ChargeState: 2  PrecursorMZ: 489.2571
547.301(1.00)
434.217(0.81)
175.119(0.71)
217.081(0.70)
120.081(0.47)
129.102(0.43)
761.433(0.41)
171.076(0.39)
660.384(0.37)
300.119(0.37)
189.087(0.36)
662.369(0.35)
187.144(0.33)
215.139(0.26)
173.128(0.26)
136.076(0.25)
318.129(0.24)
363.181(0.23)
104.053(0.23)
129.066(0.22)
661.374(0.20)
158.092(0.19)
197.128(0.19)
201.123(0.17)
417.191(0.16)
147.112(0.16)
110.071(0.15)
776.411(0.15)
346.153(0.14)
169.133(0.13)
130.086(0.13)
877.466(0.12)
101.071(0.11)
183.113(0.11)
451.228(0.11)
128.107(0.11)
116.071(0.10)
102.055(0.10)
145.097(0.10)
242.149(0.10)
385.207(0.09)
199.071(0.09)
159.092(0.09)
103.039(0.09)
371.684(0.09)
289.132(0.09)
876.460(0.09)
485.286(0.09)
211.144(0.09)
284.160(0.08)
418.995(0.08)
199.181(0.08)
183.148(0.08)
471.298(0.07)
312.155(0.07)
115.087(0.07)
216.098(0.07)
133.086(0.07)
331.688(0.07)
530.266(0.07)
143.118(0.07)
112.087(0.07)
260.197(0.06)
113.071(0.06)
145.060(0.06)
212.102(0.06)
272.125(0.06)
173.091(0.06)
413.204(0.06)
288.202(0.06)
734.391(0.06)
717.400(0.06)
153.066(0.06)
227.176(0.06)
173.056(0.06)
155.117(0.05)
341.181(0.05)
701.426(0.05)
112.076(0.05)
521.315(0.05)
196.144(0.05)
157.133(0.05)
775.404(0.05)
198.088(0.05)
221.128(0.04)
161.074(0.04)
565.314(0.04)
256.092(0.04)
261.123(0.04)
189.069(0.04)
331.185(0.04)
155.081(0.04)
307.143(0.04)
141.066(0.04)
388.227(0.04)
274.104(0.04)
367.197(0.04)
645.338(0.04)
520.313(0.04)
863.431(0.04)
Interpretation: TDTLLAGMR
Probability: 0.99
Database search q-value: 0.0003 | Neutral mass: 976.500 Da | Order not fixed by the main ion series: G7-M8
Matched peaks:
547.301: y5
434.217: y4
175.119: y1
217.081: b2
761.433: y7
660.384: y6
300.119: b3-18
189.087: a2
187.144: internal-TL-28
215.139: internal-TL
318.129: b3
363.181: y3
104.053: imm(M)
129.066: internal-AG
158.092: y1-17
197.128: internal-TL-18
417.191: y4-17
346.153: y3-17
101.071: internal-AG-28
242.149: internal-LAG
199.071: b2-18
289.132: y2-17
876.460: y8
199.181: internal-LL-28
112.087: imm(R-17)
413.204: b4-18
227.176: internal-LL
161.074: internal-GM-28
189.069: internal-GM

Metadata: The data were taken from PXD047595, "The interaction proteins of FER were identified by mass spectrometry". Organism: Arabidopsis thaliana. Sample conditions: genotype: FER-GFP transgenic; treatment: FER-GFP pull-down. The peptides come from proteins digested with trypsin. Fragment spectra were generated by HCD and measured on Q Exactive Plus.